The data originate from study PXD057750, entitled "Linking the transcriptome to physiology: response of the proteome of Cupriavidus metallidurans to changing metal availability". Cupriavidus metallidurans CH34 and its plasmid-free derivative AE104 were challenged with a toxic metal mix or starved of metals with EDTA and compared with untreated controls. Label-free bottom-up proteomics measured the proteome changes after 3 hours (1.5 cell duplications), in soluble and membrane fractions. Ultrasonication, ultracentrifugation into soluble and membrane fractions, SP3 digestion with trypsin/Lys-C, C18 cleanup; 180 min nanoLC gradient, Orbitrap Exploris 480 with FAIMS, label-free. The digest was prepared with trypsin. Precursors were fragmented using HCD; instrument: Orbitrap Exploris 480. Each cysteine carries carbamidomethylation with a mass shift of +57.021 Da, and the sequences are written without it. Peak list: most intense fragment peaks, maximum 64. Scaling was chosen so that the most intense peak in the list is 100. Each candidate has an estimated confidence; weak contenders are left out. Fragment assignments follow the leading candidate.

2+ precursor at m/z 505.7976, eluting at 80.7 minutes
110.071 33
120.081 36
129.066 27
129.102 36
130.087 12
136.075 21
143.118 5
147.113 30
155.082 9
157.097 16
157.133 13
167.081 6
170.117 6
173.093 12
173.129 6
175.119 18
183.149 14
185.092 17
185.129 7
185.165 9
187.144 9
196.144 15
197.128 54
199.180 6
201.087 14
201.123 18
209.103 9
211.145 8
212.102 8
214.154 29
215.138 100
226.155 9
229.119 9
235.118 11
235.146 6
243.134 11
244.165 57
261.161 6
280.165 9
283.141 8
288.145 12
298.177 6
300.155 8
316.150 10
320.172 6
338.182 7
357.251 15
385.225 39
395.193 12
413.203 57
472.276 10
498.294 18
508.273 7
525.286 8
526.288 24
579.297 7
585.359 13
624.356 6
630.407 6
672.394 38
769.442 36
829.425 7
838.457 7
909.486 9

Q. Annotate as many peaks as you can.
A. 147.113 -> y1, 244.165 -> y2, 357.251 -> y3, 472.276 -> y4, 585.359 -> y5, 672.394 -> y6, 769.442 -> y7, 385.225 -> y7^2, 129.102 -> y1-H2O, 130.087 -> y1-NH3, 226.155 -> y2-H2O, 214.154 -> a2, 280.165 -> int(IPS-H2O), 298.177 -> int(IPS), 316.150 -> int(SLD), 413.203 -> int(PSLD), 526.288 -> int(PSLDL)

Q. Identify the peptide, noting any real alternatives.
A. QIPSLDLPK (confidence 99%)

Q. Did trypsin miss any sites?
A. Zero missed sites.

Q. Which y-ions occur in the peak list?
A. y1, y2, y3, y4, y5, y6 and y7.